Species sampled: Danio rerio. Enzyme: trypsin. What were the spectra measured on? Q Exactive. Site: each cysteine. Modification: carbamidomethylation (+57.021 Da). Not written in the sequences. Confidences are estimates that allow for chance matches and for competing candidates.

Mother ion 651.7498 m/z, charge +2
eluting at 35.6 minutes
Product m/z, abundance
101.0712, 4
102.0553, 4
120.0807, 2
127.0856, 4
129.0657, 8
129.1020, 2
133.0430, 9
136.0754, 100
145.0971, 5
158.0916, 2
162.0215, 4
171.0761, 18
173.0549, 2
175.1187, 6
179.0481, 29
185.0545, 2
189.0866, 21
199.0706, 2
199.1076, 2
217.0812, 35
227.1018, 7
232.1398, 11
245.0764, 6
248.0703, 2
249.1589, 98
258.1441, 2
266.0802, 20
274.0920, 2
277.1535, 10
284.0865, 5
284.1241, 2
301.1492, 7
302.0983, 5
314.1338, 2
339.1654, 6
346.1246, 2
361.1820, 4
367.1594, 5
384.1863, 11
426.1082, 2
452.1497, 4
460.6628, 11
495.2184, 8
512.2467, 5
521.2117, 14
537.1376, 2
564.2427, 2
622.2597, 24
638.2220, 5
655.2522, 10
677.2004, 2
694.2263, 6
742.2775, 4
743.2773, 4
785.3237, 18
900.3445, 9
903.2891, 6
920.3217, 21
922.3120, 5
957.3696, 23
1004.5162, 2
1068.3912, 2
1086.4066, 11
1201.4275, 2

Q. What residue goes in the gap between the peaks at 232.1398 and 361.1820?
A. The spacing of 129.0422 matches glutamate (E), whose residue mass is 129.0426.

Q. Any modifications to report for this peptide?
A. None.

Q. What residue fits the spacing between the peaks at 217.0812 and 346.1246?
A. Observed difference: 129.0434. Matching residue: glutamate (E). Residue mass: 129.0426.

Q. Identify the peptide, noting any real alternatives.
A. TDEGDYTCEGR (99%)

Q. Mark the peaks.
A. 136.0754 = imm. Y; 217.0812 = b2; 622.2597 = y5; 957.3696 = y8; 189.0866 = a2; 785.3237 = y6; 521.2117 = y4; 232.1398 = y2; 1086.4066 = y9; 900.3445 = y7; 133.0430 = imm. C(cam); 175.1187 = y1; 245.0764 = int(DE); 284.0865 = int(DEG-H2O); 302.0983 = int(DEG); 102.0553 = imm. E; 361.1820 = y3; 199.0706 = b2-H2O; 158.0916 = y1-NH3; 346.1246 = b3; 173.0549 = int(GD)

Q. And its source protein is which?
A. Neural cell adhesion molecule 1a isoform X1 (ncam1a, A0AB32TEP5), residues 179 to 189.

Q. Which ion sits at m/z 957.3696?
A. The peak at m/z 957.3696 belongs to y8, i.e. the last 8 residues (GDYTCEGR), charge 1+.